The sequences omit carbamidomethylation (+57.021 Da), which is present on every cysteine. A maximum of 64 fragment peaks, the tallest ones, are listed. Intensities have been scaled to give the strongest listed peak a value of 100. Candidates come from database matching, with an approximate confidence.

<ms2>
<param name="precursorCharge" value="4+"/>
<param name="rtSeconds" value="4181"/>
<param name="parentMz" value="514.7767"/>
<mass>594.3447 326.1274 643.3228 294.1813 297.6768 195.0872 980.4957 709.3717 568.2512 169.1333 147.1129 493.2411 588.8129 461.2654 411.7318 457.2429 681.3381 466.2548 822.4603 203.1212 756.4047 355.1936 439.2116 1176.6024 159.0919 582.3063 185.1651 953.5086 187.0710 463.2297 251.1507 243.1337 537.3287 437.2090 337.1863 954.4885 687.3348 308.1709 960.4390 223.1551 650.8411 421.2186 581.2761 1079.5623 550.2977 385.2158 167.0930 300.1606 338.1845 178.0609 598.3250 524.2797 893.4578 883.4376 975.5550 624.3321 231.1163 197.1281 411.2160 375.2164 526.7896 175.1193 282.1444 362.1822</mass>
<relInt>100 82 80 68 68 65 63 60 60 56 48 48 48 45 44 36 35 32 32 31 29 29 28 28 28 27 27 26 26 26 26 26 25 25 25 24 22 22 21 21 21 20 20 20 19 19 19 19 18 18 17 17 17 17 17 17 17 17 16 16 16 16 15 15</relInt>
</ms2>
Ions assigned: [(147.1129, "y1+"), (159.0919, "Imm-W"), (294.1813, "y2+"), (308.1709, "int GHI"), (326.1274, "b3+"), (355.1936, "int APVS"), (411.2160, "a4+"), (421.2186, "int PVSH"), (439.2116, "b4+"), (457.2429, "y3+"), (463.2297, "int IWY"), (568.2512, "b5+"), (582.3063, "b11++"), (588.8129, "y9++"), (624.3321, "y10++"), (643.3228, "y4+"), (650.8411, "b12++"), (681.3381, "b6+"), (756.4047, "y5+"), (893.4578, "y6+"), (980.4957, "y7+"), (1079.5623, "y8+"), (1176.6024, "y9+")]
Sequence: MGHIELKAPVSHIWYFK
Match confidence: confident
Calculated monoisotopic mass: 2055.0764 Da
Precursor mass error: +0.6 ppm
Cleavages seen: 14 of 16
Source protein: DNA-directed RNA polymerase subunit beta' (rpoC, Q8DS47)
Residues: 92-108
Protein's organism: Streptococcus mutans
Measured neutral mass: 2055.078 Da
Probable co-eluting peptide: EGLMTTIHAYTGDQMVLDGPHRK, charge 5, m/z 514.85; its peaks: b2+ 187.0710, y5+ 594.3447, y6+ 709.3717, y7+ 822.4603, b8+ 883.4376

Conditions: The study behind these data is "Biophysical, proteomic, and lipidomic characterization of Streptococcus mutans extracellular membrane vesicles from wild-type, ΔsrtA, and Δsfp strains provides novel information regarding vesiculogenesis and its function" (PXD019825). In terms of species, the sample is from Streptococcus mutans serotype C. Experimental condition: material: cytoplasmic membrane; medium: Terleckyj defined medium; genotype: srtA deletion. The proteins had been digested by trypsin. Which instrument? Q Exactive HF.